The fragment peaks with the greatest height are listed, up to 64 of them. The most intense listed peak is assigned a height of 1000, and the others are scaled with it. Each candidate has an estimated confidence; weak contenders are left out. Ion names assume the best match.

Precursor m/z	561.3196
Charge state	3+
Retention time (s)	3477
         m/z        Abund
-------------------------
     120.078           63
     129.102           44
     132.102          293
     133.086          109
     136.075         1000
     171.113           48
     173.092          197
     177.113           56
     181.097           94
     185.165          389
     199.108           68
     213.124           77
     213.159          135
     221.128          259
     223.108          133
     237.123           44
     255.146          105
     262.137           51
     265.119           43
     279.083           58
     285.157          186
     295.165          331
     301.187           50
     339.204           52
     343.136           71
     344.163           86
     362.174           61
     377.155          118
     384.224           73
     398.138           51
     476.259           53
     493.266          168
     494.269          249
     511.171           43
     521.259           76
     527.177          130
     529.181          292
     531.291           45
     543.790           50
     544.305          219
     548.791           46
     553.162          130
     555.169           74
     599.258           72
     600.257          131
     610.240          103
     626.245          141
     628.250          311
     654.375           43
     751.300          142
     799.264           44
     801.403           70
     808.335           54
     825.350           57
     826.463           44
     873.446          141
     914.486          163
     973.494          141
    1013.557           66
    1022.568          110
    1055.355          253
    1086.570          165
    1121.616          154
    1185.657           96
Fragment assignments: y2 +PG = 173.092; y3 +K = 301.187; y8 = 826.463; y9 +M(ox) = 973.494; y10 +L = 1086.570; y10²⁺ = 543.790; y11 +V = 1185.657; b2 +VL = 213.159; b4 +GN = 384.224; a2 = 185.165; imm F = 120.078
Match: VLGNLVLM(ox)GALHFKPG (firm, 99%)
Elemental formula: C78H128N20O19S | Precursor mass error: -0.9 ppm | Bonds covered: 8 of 15 | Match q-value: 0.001 | Protein's organism: Homo sapiens | Precursor neutral mass: 1680.937 Da
Looks chimeric with: SYM(ox)EVPTYL (2+, m/z 559.76): y1 = 132.102; y2 = 295.165; b3 = 398.138; y4 = 493.266; b4 = 527.177; b5 = 626.245

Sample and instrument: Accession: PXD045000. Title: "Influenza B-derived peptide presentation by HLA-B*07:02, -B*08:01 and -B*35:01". The sample analysed here came from Homo sapiens. Sample conditions: strain: C1R.B*07:02; material: B-lymphoblastoid cells; genotype: transfected with HLA-B*07:02; treatment: uninfected; extract: HLA class I peptides immunopurified with W6/32 antibody; fraction: pool 5. Peptides analyzed as is, no protease digest. Instrument | Q Exactive.